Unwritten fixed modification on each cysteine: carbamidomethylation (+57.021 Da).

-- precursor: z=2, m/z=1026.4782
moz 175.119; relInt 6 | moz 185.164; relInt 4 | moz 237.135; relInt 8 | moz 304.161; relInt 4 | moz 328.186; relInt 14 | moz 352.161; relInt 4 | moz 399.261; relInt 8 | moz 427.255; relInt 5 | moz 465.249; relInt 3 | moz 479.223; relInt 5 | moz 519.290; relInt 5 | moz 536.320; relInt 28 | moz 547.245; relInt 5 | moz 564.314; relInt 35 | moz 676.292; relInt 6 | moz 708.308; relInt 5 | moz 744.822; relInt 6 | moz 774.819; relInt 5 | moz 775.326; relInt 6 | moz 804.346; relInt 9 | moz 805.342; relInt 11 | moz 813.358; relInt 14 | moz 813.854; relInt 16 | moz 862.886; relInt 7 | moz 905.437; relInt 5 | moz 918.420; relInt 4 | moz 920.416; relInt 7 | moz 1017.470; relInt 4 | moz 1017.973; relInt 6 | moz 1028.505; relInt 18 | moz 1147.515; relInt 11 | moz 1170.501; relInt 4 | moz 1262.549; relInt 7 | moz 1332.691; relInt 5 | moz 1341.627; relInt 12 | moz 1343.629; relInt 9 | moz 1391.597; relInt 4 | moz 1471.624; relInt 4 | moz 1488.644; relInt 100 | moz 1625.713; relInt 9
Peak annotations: 175.119 [y1 +R] | 304.161 [y2 +E] | 547.245 [y4 +NE] | 676.292 [y5 +E] | 805.342 [y6 +E] | 918.420 [y7 +L] | 1147.515 [y9 +TQ] | 1262.549 [y10 +D] | 1391.597 [y11 +E] | 1488.644 [y12 +P] | 744.822 [y12(2+)] | 1625.713 [y13 +H] | 813.358 [y13(2+)] | 862.886 [y14(2+) +V] | 920.416 [y15(2+) +D] | 328.186 [b3 +LVD] | 427.255 [b4 +V] | 564.314 [b5 +H] | 905.437 [b8 +PED] | 1471.624 [y12-17] | 804.346 [y13-18(2+)] | 185.164 [a2] | 399.261 [a4] | 536.320 [a5] | 1017.470 [precursor-18(2+)] | 1017.973 [precursor-17(2+)] | 237.135 [int VH] | 352.161 [int DVH] | 813.854 [y13(2+) M+1]
Proposed sequence: LVDVHPEDTQLEENEER (prob. 0.99)
Elemental formula: C85H134N24O35
Cleavages seen: 13 of 16
Protein's organism: Homo sapiens
Measured neutral mass: 2050.942 Da
Order not shown by the fragments: L1-V2, T9-Q10, N14-E15

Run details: Material from Homo sapiens was analysed. Conditions of this sample: material: peripheral blood mononuclear cell nuclear extract; treatment: none (nuclear proteome); extract: nuclear extract, FASP digest; method: label-free, UPS2 spike-in. Fragmentation was carried out by HCD.